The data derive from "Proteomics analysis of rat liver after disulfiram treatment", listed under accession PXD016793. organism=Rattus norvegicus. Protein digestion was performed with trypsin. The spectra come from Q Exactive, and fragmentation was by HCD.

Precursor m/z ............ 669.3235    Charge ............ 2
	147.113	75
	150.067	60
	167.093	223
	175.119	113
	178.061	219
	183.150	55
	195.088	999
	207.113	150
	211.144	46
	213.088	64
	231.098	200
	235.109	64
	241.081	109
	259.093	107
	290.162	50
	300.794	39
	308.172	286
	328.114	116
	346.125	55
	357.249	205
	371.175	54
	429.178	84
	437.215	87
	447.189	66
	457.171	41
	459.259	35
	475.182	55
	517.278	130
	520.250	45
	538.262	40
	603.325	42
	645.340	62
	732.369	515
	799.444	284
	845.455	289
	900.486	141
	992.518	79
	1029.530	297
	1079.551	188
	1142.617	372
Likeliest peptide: EESFLSQC(cam)PIK 0.99
Calculated monoisotopic mass: 1336.6333 Da
Precursor error: -0.6 ppm
Matched intensity: 36%
From protein: Ectonucleotide pyrophosphatase/phosphodiesterase family member 1 (Enpp1, Q924C3)
Taxon: Rattus norvegicus
Ion assignments:
- 732.369: y(6)
- 845.455: y(7)
- 357.249: y(3)
- 231.098: a(2)
- 1079.551: y(9)
- 517.278: y(4)
- 328.114: b(3)-H2O
- 241.081: b(2)-H2O
- 259.093: b(2)
- 992.518: y(8)
- 147.113: y(1)
- 645.340: y(5)
- 475.182: b(4)-H2O
- 346.125: b(3)
- 371.175: int. C(cam)PI